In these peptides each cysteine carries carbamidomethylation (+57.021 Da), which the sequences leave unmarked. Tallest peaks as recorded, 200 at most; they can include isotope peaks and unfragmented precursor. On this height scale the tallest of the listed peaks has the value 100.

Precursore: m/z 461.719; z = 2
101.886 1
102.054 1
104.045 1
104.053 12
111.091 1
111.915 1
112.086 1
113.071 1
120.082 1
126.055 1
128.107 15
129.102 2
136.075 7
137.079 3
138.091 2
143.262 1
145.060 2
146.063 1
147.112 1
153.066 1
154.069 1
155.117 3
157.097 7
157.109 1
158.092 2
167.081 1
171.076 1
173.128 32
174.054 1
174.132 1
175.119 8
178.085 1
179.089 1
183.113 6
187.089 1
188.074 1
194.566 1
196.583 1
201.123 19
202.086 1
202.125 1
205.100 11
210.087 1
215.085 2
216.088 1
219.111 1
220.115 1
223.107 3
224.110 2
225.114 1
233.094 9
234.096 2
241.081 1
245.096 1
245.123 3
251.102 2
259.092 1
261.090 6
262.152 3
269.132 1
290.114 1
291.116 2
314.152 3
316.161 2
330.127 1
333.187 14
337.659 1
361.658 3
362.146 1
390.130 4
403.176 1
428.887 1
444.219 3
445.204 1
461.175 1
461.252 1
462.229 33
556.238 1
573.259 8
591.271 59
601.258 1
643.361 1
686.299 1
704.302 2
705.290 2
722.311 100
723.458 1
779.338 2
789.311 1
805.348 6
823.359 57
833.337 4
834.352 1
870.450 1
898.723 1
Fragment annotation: 102.05 Imm-E, 104.05 Imm-M, 112.09 Imm-R-NH3, 157.11 y1-H2O, 158.09 y1-NH3, 173.13 a2, 174.13 a2 M+1, 175.12 y1, 183.11 b2-H2O, 201.12 b2, 202.13 b2 M+1, 205.10 int(TM-CO), 215.09 int(TM-H2O), 216.09 int(TM-H2O) M+1, 223.11 y4-NH3^2+, 233.09 int(TM), 234.10 int(TM) M+1, 241.08 int(EE-H2O), 245.12 y2-NH3, 259.09 int(EE), 261.09 int(ME), 262.15 y2, 314.15 b3-H2O, 316.16 y3-NH3, 330.13 int(EEA), 333.19 y3, 361.66 y6^2+, 390.13 int(MEE), 403.18 y7-H2O^2+, 444.22 y4-H2O, 445.20 y4-NH3, 573.26 y5-H2O, 591.27 y5, 704.30 y6-H2O, 705.29 y6-NH3, 722.31 y6, 805.35 y7-H2O, 823.36 y7
Sequence: VTMEEASR, secure, 99%
Elemental formula: C36H63N11O15S | Monoisotopic mass: 921.4226 Da | Matched intensity: 76% | Residues whose order the peaks leave open: none

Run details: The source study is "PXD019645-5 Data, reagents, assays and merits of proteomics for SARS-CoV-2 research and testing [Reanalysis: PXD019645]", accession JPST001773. The protease used was trypsin. Tandem mass spectra were obtained on Orbitrap Fusion Lumos.